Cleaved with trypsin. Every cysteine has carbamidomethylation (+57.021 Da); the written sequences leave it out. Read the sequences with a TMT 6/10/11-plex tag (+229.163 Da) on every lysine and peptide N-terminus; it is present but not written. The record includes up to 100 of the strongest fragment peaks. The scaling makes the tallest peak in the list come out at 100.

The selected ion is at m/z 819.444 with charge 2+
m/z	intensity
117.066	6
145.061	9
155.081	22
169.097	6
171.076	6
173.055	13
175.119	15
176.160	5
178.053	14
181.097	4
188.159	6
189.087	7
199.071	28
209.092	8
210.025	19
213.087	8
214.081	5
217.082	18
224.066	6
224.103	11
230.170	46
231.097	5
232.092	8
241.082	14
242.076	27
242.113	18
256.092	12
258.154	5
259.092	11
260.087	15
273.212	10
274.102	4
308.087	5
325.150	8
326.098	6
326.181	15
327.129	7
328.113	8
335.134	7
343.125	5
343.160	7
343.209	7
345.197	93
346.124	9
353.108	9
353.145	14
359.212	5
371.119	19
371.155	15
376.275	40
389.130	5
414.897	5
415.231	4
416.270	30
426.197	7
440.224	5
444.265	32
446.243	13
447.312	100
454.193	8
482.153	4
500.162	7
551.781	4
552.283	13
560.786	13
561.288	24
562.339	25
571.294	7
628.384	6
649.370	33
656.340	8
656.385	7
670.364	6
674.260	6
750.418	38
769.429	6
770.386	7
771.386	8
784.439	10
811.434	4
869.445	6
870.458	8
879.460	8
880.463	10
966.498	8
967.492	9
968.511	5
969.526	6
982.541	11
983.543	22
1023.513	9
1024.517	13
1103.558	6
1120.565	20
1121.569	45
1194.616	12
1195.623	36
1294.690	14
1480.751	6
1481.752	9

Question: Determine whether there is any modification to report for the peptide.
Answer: No.

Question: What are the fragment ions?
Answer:
m/z 175.119: y1
m/z 230.170: cleaved tag
m/z 326.181: y3-NH3
m/z 343.209: y3
m/z 345.197: b1
m/z 416.270: a2
m/z 440.224: y4-NH3
m/z 444.265: b2
m/z 571.294: y6
m/z 656.340: b4
m/z 670.364: y7
m/z 769.429: y8
m/z 770.386: b5
m/z 982.541: y10
m/z 1194.616: y12

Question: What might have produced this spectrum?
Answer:
1) DVPDNVVVGGNPAR - 0.99

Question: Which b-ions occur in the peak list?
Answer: b1, b2, b4 and b5.

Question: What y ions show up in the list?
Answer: y1, y3, y6, y7, y8, y10 and y12.

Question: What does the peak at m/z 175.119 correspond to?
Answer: Identity of m/z 175.119: y1 - the last residue (R), charge 1+.